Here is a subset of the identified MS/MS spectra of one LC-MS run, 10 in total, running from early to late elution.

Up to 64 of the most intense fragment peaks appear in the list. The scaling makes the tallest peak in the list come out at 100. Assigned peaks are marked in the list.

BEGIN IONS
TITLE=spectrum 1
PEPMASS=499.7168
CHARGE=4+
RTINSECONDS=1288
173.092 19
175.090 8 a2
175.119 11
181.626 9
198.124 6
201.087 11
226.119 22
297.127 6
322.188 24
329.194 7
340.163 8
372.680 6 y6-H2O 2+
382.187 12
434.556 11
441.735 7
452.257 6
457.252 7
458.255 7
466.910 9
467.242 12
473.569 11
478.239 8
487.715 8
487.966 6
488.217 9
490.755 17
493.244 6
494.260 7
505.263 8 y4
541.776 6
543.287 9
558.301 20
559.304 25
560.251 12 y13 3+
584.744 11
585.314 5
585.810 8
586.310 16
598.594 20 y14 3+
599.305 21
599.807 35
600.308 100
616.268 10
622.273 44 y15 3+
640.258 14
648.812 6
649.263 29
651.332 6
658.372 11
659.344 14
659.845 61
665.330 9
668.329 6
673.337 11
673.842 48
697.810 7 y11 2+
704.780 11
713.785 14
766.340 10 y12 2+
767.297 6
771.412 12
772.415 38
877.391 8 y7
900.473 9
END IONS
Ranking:
- MADFHKEEMDEQDKDK, 90%
Mods: none | Molecular formula: C82H126N22O32S2 | Precursor error: +1.6 ppm | Bond coverage: 7 of 15 | Protein: Thyroid hormone receptor-associated protein 3 (Thrap3, A0A8C2LF43) | Location: 419-434 | Species: Cricetulus griseus

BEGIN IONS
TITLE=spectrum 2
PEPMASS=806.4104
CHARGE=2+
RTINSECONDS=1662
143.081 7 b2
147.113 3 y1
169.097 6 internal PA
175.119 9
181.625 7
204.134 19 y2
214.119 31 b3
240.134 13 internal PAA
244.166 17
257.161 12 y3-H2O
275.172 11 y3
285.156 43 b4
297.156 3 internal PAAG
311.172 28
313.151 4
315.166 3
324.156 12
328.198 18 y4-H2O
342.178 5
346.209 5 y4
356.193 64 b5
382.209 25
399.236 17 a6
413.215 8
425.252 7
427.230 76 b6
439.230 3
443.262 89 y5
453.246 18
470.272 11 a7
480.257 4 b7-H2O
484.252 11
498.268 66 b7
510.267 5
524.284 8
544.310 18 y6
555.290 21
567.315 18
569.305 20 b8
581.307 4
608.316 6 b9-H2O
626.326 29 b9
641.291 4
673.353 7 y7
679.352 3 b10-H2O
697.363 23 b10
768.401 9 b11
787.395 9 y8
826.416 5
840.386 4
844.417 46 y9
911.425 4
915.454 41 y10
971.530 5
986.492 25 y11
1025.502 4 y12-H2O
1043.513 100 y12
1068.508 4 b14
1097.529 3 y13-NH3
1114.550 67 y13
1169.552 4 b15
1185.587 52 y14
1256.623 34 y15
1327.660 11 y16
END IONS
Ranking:
- AAAAAAAAGAAGNETPAAGK, 99%
Mods: none | Molecular formula: C66H110N22O25 | Precursor error: +3.1 ppm | Bond coverage: 18 of 19 | Protein: Solute carrier family 12 member 2 isoform X2 (Slc12a2, A0A8C2MVG7) | Location: 89-108 | Species: Cricetulus griseus

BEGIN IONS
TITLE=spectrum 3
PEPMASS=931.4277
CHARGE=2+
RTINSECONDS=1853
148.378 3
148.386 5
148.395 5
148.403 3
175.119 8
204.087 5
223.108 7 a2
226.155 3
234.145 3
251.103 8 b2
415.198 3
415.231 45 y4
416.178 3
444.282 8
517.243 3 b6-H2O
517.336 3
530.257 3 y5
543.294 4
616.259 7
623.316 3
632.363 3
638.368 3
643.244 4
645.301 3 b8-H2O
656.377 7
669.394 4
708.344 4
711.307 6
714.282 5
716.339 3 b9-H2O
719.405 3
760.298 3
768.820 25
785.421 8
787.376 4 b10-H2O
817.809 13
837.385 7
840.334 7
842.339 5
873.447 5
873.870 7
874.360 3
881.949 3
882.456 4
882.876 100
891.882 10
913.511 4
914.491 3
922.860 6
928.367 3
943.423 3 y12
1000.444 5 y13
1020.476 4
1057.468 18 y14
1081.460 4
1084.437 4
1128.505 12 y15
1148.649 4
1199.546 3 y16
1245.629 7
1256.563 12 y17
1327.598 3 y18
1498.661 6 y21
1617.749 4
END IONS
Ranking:
- SYLGGGAGAAGGGGGGGGADPGNK, 90%
Mods: none | Molecular formula: C75H116N26O30 | Precursor error: +3.1 ppm | Bond coverage: 11 of 23 | Protein: YY1 transcription factor (A0A8C2QH45) | Location: 202-225 | Species: Cricetulus griseus

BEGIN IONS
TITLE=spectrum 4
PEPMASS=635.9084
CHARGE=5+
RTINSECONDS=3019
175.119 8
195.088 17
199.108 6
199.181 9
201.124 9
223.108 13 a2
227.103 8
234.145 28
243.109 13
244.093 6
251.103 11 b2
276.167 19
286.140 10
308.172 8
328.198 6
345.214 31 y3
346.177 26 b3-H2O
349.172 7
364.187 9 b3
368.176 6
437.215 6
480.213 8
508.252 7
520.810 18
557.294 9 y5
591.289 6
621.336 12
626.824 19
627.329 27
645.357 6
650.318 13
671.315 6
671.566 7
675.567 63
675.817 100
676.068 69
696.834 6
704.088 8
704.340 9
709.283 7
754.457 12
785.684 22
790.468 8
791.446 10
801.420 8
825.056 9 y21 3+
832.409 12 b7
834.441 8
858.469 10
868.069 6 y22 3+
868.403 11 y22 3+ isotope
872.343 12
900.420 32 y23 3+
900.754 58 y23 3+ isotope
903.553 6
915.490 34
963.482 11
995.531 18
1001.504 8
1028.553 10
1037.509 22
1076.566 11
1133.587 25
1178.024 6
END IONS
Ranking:
- YSLIPEEEEEEKEEAKEEGIEKPDPTK, 90%
Mods: none | Molecular formula: C137H215N31O55 | Precursor error: +2.4 ppm | Bond coverage: 8 of 26

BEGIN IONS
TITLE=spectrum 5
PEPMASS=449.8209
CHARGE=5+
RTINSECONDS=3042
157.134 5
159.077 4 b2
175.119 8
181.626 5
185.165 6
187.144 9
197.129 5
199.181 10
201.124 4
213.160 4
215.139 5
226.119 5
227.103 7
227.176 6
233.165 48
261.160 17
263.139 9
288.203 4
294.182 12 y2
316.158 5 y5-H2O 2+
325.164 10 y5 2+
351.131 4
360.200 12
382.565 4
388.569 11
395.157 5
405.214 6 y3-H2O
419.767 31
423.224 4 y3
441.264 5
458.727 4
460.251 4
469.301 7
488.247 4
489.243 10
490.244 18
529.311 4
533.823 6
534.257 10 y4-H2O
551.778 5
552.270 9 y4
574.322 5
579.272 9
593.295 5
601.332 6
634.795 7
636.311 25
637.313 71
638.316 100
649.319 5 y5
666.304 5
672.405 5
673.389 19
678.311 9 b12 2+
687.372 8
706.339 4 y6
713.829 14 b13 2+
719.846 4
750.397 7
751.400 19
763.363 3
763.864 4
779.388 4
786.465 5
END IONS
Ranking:
- ASFNHFDKDHVGALGPEEFK, 90%
Mods: none | Molecular formula: C102H145N27O31 | Precursor error: +3.6 ppm | Bond coverage: 8 of 19

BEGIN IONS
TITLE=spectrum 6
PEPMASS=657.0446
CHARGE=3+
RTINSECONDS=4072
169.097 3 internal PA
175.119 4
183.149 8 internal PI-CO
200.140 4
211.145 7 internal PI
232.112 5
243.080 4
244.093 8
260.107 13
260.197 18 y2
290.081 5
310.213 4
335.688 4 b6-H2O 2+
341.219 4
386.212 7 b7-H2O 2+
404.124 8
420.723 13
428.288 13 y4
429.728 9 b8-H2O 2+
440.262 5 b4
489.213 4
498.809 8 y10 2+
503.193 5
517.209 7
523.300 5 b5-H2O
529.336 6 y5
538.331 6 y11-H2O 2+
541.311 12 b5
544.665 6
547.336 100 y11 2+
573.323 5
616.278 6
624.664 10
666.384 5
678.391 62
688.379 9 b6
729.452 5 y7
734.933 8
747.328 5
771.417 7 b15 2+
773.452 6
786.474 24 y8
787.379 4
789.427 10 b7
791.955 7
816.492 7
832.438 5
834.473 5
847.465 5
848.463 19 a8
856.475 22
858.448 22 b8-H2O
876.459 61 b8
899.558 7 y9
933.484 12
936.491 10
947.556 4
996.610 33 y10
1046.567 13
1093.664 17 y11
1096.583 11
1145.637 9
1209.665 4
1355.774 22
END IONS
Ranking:
- RSPVTFTSPPIGTVTPALK, 99%
Mods: none | Molecular formula: C90H149N23O26 | Precursor error: +3.8 ppm | Bond coverage: 12 of 18
Further peaks fit a co-eluting peptide: VC(cam)ENIPIVLC(cam)GNKVDIK, charge 3, m/z 657.69; its peaks: 260.107 [b2] | 503.193 [b4] | 616.278 [b5] | 773.452 [y7] | 933.484 [y8] | 1046.567 [y9] | 1145.637 [y10] | 1355.774 [y12]

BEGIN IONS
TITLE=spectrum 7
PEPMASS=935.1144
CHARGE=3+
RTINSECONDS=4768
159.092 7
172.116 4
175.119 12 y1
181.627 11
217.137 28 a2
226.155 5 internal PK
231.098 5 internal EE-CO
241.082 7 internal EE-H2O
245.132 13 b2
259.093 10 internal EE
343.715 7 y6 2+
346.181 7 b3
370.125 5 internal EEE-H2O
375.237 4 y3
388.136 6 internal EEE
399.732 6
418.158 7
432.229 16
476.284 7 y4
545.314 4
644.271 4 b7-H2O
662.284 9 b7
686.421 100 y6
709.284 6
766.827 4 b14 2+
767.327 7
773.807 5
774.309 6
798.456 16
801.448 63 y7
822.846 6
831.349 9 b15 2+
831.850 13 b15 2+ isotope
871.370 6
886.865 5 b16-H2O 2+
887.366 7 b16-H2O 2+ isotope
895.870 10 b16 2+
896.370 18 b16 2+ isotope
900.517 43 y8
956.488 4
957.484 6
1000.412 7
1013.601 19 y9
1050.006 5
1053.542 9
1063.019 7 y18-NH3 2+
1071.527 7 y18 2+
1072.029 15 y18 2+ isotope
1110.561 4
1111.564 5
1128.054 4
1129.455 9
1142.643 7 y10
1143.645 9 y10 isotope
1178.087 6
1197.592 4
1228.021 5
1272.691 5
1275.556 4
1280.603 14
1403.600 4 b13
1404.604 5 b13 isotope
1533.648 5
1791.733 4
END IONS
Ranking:
- MLTGSGDPKEEEEEEELVDPLTTVR, 99%
Mods: none | Molecular formula: C117H191N29O48S | Precursor error: +3.4 ppm | Bond coverage: 13 of 24 | Protein: Cytochrome b-c1 complex subunit 6 (LOC100771461, A0A3L7I4Y0) | Location: 9-33 | Species: Cricetulus griseus

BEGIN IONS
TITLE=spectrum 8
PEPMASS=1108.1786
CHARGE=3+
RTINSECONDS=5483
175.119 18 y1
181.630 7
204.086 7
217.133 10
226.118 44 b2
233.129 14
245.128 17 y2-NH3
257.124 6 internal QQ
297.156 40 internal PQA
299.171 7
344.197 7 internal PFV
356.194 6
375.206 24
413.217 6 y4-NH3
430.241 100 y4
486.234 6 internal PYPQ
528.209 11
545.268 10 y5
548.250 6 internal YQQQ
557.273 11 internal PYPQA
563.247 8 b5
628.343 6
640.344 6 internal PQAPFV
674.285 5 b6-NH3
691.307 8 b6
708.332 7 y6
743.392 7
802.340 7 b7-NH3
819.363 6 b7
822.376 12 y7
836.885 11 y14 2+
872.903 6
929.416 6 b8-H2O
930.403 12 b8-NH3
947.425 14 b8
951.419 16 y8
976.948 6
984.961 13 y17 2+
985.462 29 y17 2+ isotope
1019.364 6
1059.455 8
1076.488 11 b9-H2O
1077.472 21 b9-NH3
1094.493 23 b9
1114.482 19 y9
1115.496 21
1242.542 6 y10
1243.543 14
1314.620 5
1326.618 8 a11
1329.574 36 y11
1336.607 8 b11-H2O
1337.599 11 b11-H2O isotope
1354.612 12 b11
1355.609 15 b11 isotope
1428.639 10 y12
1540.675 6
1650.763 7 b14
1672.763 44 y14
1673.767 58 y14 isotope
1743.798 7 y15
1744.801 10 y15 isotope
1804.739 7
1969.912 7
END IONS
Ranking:
- QPSSYQQQFPYPQAPFVSQYENYDPASR, 99%
Mods: none | Molecular formula: C151H208N38O48 | Precursor error: +4.1 ppm | Bond coverage: 19 of 27 | Protein: protein-lysine 6-oxidase (Loxl1, A0A8C2MFG0) | Location: 170-197 | Species: Cricetulus griseus

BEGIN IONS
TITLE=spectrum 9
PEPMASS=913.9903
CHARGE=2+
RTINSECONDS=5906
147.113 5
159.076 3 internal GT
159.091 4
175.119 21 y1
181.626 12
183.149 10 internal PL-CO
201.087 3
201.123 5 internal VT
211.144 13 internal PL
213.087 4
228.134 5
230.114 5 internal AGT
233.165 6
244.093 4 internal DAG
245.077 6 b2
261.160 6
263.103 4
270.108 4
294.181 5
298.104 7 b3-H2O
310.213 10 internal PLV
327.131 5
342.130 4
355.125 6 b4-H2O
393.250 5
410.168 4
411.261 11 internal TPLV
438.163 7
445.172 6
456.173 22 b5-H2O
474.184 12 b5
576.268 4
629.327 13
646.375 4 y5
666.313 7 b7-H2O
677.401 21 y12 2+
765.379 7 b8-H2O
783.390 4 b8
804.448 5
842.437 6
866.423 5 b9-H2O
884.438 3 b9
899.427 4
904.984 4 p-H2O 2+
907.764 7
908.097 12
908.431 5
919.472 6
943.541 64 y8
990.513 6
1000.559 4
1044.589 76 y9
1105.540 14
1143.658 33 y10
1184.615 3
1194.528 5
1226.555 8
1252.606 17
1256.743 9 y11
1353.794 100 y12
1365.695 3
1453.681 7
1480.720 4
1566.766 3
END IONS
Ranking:
- EDAGTPLVTPSLLQMVR, 99%
Mods: none | Molecular formula: C79H135N21O26S | Precursor error: +2.9 ppm | Bond coverage: 8 of 16

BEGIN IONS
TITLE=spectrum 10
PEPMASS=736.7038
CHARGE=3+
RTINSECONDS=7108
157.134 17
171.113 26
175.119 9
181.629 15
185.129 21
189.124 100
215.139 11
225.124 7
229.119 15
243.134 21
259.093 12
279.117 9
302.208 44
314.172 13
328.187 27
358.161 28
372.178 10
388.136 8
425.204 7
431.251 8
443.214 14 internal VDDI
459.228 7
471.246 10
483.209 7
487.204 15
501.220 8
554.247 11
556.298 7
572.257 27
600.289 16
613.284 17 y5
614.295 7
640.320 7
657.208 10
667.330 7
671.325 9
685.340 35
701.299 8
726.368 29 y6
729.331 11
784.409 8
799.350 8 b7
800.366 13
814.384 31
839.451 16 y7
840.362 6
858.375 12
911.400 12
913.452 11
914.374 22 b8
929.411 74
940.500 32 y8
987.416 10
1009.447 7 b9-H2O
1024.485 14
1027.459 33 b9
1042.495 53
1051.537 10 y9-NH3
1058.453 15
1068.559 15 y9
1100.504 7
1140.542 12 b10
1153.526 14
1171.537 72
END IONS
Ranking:
- (pyro)-QSEEKVDDILQTLLDSTYK, 90%
Mods: cyclisation to pyroglutamate on the N-terminus | Molecular formula: C96H154N22O37 | Precursor error: +2.3 ppm | Bond coverage: 8 of 18

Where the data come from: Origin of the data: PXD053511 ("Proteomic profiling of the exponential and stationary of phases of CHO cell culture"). The origin of the sample is Cricetulus griseus. Experimental condition: strain: CHO-K1GS (non-antibody producing); material: cell pellet; medium: CD FortiCHO with 4 mM L-glutamine; treatment: cycloheximide before harvest; dose: 100 µg/ml for 5 min; time: 96 h (exponential phase). Protein digestion was performed with trypsin. MS2 spectra: HCD, acquired on Orbitrap Eclipse.